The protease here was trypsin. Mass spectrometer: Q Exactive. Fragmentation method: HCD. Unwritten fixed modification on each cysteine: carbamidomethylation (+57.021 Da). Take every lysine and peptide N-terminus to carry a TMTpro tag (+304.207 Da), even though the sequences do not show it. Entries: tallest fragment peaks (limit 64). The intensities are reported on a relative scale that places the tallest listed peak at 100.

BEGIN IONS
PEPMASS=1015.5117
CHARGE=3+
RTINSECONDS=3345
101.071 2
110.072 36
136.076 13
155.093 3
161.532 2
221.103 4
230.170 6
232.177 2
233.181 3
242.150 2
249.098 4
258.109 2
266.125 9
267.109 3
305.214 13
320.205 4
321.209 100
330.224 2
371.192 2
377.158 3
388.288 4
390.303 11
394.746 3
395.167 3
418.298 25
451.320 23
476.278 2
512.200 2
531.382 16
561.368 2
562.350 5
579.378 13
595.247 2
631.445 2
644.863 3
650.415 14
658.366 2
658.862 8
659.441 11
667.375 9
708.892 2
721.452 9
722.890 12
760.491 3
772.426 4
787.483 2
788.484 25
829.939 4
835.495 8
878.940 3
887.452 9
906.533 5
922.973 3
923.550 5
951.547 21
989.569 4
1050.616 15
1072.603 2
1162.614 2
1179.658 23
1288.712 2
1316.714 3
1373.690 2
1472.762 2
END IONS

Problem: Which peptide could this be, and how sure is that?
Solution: ILQEYVEHQVDDAM(ox)M(ox)ANAAQK
Confidence: confident, 99%

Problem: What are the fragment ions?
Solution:
- imm. Q, 101.071
- imm. H, 110.072
- imm. Y, 136.076
- internal LQ, 242.150
- internal EH-H2O, 249.098
- internal QE, 258.109
- internal HQ, 266.125
- internal EH, 267.109
- intact tag, 305.214
- internal LQE, 371.192
- internal EHQ-H2O, 377.158
- a1, 390.303
- internal EHQ, 395.167
- b1, 418.298
- y1, 451.320
- b2, 531.382
- y2-H2O, 561.368
- y2-NH3, 562.350
- y2, 579.378
- a3, 631.445
- y3, 650.415
- b8++, 658.862
- b3, 659.441
- y4, 721.452
- b9++, 722.890
- a4, 760.491
- b10++, 772.426
- b4, 788.484
- b11++, 829.939
- y5, 835.495
- b12-NH3++, 878.940
- b12++, 887.452
- y6, 906.533
- b13++, 922.973
- a5, 923.550
- b5, 951.547
- y7-CH4SO, 989.569
- b6, 1050.616
- b7, 1179.658
- b8, 1316.714

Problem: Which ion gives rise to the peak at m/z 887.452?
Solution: The signal at m/z 887.452 is annotated b12++: the first 12 residues (ILQEYVEHQVDD), charge 2+.

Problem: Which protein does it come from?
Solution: Asparagine synthetase [glutamine-hydrolyzing] (ASNS, P08243), residues 484 to 504.

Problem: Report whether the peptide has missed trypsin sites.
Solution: The peptide contains none.